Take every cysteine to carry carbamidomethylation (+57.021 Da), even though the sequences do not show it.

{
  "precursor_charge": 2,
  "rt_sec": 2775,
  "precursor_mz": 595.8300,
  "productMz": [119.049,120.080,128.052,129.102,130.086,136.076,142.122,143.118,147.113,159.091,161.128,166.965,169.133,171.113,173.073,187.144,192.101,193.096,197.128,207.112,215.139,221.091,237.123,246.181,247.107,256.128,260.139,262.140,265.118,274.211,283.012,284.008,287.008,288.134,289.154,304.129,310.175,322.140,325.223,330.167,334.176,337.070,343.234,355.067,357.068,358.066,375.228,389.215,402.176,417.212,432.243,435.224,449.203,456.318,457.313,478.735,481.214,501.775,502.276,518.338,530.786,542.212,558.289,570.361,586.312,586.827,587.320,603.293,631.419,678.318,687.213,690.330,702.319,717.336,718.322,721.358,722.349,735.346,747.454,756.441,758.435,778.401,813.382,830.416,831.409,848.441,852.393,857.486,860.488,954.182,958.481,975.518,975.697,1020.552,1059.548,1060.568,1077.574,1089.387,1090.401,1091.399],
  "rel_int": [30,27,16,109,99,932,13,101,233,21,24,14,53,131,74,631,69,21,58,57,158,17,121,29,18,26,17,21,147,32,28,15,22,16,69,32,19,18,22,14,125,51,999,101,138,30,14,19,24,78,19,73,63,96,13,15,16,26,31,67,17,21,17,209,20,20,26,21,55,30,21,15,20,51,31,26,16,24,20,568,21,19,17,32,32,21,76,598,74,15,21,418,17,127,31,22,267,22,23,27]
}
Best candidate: LGYTWNIPVK
Certainty: 99%
Close rivals: none close
Formula: C58H87N13O14
Theoretical neutral mass: 1189.6495 Da
Precursor mass error: -3.4 ppm
Intensity explained: 65%
Bonds covered: 9 of 9
Residues the ladder does not order: none
Explained peaks:
m/z 129.102: y1-18
m/z 130.086: y1-17
m/z 136.076: Imm-Y
m/z 143.118: a2
m/z 147.113: y1
m/z 159.091: Imm-W
m/z 169.133: int PV-28
m/z 171.113: b2
m/z 193.096: int GY-28
m/z 197.128: int PV
m/z 221.091: int GY
m/z 237.123: int YT-28
m/z 246.181: y2
m/z 247.107: int YT-18
m/z 260.139: int TW-28
m/z 265.118: int YT
m/z 288.134: int TW
m/z 304.129: int GYT-18
m/z 322.140: int GYT
m/z 325.223: y3-18
m/z 334.176: b3
m/z 343.234: y3
m/z 402.176: int TWN
m/z 417.212: b4-18
m/z 435.224: b4
m/z 456.318: y4
m/z 501.775: y8-18^2
m/z 502.276: y8-18^2+i
m/z 570.361: y5
m/z 586.827: precursor-18^2
m/z 587.320: precursor-17^2
m/z 603.293: b5-18
m/z 717.336: b6-18
m/z 718.322: b6-17
m/z 735.346: b6
m/z 756.441: y6
m/z 830.416: b7-18
m/z 831.409: b7-17
m/z 857.486: y7
m/z 1020.552: y8
m/z 1077.574: y9

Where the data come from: Sample: Homo sapiens. The method of fragmentation was HCD.